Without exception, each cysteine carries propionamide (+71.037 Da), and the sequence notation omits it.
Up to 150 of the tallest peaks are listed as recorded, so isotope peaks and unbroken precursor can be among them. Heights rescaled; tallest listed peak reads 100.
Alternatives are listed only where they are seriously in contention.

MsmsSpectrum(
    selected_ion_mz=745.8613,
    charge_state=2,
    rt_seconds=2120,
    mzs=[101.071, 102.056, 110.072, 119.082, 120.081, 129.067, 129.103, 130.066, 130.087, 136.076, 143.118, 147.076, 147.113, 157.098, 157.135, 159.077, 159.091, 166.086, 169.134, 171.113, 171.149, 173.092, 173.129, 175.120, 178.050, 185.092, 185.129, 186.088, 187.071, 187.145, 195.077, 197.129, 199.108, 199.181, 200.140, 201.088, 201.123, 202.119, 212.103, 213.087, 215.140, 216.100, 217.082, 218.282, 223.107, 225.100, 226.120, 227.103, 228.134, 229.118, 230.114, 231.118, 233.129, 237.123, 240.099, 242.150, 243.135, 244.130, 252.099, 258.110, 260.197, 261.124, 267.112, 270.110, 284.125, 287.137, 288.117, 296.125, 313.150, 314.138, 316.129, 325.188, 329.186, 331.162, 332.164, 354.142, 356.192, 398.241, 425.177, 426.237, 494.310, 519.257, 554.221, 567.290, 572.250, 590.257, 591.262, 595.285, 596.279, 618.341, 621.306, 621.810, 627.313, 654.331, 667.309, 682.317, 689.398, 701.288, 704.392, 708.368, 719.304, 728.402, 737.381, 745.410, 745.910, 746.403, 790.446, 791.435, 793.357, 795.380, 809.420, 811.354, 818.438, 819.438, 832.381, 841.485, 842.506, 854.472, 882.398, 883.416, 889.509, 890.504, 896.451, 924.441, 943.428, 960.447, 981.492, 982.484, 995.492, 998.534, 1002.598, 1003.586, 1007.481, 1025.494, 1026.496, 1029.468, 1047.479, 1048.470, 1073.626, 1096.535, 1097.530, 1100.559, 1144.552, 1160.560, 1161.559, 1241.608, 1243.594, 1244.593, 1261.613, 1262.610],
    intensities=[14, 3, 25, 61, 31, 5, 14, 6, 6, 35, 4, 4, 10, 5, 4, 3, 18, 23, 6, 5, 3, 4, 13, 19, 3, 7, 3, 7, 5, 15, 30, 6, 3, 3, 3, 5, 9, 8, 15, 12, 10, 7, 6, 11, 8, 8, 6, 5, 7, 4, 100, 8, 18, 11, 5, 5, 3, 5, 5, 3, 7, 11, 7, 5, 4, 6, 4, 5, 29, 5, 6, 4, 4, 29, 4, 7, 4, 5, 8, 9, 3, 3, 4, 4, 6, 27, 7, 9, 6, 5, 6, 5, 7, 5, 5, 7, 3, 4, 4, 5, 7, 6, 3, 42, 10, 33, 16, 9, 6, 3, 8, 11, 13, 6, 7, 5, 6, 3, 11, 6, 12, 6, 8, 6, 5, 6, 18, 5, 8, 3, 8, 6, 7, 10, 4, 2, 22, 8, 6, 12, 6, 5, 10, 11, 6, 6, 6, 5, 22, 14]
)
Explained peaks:
230.114: b2
120.081: immonium F
313.150: b3-H2O
331.162: b3
590.257: y5
110.072: immonium H
166.086: y1
1261.613: y11
1047.479: y9
212.103: b2-H2O
1262.610: y11 iso1
101.071: immonium Q
213.087: b2-NH3
237.123: y2
1160.560: y10
426.237: b4-H2O
231.118: b2 iso1
425.177: HSEA internal
202.119: a2
354.142: EHS internal
719.304: y6
591.262: y5 iso1
832.381: y7
572.250: y5-H2O
1243.594: y11-H2O
1161.559: y10 iso1
960.447: y8
314.138: b3-NH3
270.110: SEA-H2O internal
943.428: y8-NH3
1244.593: y11-H2O iso1
288.117: SEA internal
701.288: y6-H2O
332.164: b3 iso1
102.056: immonium E
1029.468: y9-H2O
Sequence: TQTLSQLEHSEAF (almost certain)
Formula: C64H99N17O24
Theoretical neutral mass: 1489.7049 Da
Matched intensity: 36%
Observed mass: 1489.708 Da
Specificity: one end was not made by the enzyme
Stretches of unproven order: T1-Q2, H9-E11

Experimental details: Peptides were produced with trypsin as the protease. Measured on Q Exactive.